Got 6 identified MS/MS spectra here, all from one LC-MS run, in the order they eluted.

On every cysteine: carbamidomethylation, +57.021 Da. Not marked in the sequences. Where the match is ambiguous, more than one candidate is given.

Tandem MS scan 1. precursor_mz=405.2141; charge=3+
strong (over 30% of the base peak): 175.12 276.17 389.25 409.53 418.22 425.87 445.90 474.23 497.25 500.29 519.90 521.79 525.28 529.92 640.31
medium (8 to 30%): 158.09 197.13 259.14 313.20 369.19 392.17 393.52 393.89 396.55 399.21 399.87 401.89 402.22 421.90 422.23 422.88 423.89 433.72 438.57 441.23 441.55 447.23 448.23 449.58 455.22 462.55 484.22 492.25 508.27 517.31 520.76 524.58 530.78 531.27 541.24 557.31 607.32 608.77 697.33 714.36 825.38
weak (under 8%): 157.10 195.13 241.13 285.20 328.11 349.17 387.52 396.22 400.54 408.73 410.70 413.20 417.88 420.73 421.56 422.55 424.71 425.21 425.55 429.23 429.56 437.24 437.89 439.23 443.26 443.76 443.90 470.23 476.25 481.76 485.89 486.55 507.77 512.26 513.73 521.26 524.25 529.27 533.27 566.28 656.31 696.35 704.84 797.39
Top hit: GVRPDDGQITR
Certainty: near certain, 99%
Cleavages seen: 8 of 10
Measured neutral mass: 1212.620 Da
Residues whose order the peaks leave open: G1-V2, P4-D5
Peak identities: 157.10 b2, 158.09 y1-17, 175.12 y1, 195.13 y3^2+, 259.14 y2-17, 276.17 y2, 285.20 a3, 313.20 b3, 328.11 internal PDD, 349.17 b7^2+, 369.19 internal RPD, 389.25 y3, 399.21 parent-18^3+, 413.20 b8^2+, 484.22 internal RPDD, 500.29 y4-17, 517.31 y4, 520.76 y9-17^2+, 525.28 b5, 529.27 y9^2+, 557.31 y5-17, 607.32 parent^2+, 640.31 b6, 697.33 b7, 797.39 a8, 825.38 b8

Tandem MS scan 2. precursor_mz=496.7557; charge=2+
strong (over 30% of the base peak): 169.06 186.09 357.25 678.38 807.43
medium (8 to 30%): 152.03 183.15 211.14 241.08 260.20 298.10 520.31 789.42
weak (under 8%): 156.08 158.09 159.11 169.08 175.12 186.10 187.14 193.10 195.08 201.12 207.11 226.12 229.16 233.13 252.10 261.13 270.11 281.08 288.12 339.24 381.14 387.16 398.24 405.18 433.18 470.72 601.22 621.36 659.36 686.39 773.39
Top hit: GQEGTYPIK
Certainty: near certain, 99%
Cleavages seen: 6 of 8
Measured neutral mass: 991.497 Da
Residues whose order the peaks leave open: G1-Q2, I8-K9
Peak identities: 158.09 a2, 169.06 b2-17, 183.15 internal PI-28, 186.09 b2, 211.14 internal PI, 233.13 internal YP-28, 260.20 y2, 261.13 internal YP, 270.11 internal EGT-18, 288.12 internal EGT, 298.10 b3-17, 339.24 y3-18, 357.25 y3, 520.31 y4, 621.36 y5, 678.38 y6, 789.42 y7-18, 807.43 y7

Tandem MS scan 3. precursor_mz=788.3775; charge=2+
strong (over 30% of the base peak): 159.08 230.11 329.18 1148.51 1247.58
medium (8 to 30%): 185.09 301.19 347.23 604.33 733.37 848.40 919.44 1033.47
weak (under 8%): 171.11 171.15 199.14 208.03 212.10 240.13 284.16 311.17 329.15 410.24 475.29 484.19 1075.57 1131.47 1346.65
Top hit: SAAVVDNADEEQSLK
Certainty: near certain, 99%
Cleavages seen: 11 of 14
Measured neutral mass: 1574.740 Da
Residues whose order the peaks leave open: S1-A2, S13-K15
Peak identities: 159.08 b2, 171.11 internal AV, 171.15 internal VV-28, 199.14 internal VV, 212.10 b3-18, 230.11 b3, 301.19 a4, 311.17 b4-18, 329.15 internal VDN, 329.18 b4, 347.23 y3, 410.24 b5-18, 475.29 y4, 604.33 y5, 733.37 y6, 848.40 y7, 919.44 y8, 1033.47 y9, 1131.47 y10-17, 1148.51 y10, 1247.58 y11, 1346.65 y12

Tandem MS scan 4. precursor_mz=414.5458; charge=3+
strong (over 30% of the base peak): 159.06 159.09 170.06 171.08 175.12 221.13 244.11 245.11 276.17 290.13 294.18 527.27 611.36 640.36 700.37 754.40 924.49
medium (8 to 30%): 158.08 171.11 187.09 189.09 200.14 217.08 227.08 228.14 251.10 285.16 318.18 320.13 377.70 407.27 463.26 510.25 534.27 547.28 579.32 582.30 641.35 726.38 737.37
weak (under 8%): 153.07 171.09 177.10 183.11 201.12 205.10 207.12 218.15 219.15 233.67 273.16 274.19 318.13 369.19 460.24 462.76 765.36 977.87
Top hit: MWGLNINHTR
Certainty: near certain, 99%
Cleavages seen: 7 of 9
Measured neutral mass: 1240.616 Da
Residues whose order the peaks leave open: M1-W2, G3-L4
Peak identities: 159.09 immonium W, 171.11 internal GL, 175.12 y1, 200.14 internal LN-28, 207.12 y3^2+, 228.14 internal LN, 244.11 internal WG, 276.17 y2, 285.16 internal GLN, 290.13 a2, 318.13 b2, 369.19 y6-17^2+, 377.70 y6^2+, 462.76 y8^2+, 510.25 y4-17, 527.27 y4, 547.28 y9-17^2+, 640.36 y5, 737.37 y6-17, 754.40 y6, 924.49 y8

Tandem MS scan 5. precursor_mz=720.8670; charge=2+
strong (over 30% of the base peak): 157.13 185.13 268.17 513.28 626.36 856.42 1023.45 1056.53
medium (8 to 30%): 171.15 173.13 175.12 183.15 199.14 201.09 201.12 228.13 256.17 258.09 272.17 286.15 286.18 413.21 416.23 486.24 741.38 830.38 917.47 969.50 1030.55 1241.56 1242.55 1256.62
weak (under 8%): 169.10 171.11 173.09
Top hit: AIAESLDDLPGSPR
Certainty: near certain, 99%
Cleavages seen: 11 of 13
Measured neutral mass: 1439.719 Da
Residues whose order the peaks leave open: A1-I2, G11-S12
Peak identities: 157.13 a2, 173.09 internal AE-28, 173.13 internal SL-28, 175.12 y1, 185.13 b2, 201.09 internal AE, 201.12 internal SL, 256.17 b3, 268.17 internal LPG, 272.17 y2, 416.23 y4, 513.28 y5, 626.36 y6, 741.38 y7, 856.42 y8, 969.50 y9, 1056.53 y10, 1256.62 y12

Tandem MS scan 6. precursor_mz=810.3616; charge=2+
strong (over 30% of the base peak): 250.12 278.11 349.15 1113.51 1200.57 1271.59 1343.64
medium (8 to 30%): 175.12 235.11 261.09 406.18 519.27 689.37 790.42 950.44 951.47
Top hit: NYAASYCTGLLCAR
Certainty: very likely, 90%
Cleavages seen: 10 of 13
Measured neutral mass: 1618.709 Da
Residues whose order the peaks leave open: N1-Y2, G9-L10, C12-A13
Peak identities: 175.12 y1, 235.11 internal YA, 250.12 a2, 261.09 b2-17, 278.11 b2, 349.15 b3, 406.18 y3, 519.27 y4, 689.37 y6, 790.42 y7, 950.44 y8, 1113.51 y9, 1200.57 y10, 1271.59 y11

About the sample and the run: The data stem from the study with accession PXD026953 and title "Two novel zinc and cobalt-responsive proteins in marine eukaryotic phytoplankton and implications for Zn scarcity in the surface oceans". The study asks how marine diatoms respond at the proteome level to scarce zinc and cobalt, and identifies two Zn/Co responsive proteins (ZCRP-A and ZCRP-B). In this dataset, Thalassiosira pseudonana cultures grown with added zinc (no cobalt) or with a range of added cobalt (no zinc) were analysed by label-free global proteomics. Log-phase biomass pooled from duplicate cultures; SDS/HEPES lysis, DTT/iodoacetamide, magnetic bead (SP3-like) cleanup, overnight trypsin digestion; reverse-phase LC-MS/MS on a Q Exactive, technical triplicate injections, spectral counting. Conditions of this sample: organism: Thalassiosira pseudonana; strain: CCMP1335; material: whole cells; treatment: cobalt added (no zinc); time: log phase; medium: EDTA-buffered trace metal seawater medium. Proteins were digested with trypsin. Instrument | Q Exactive.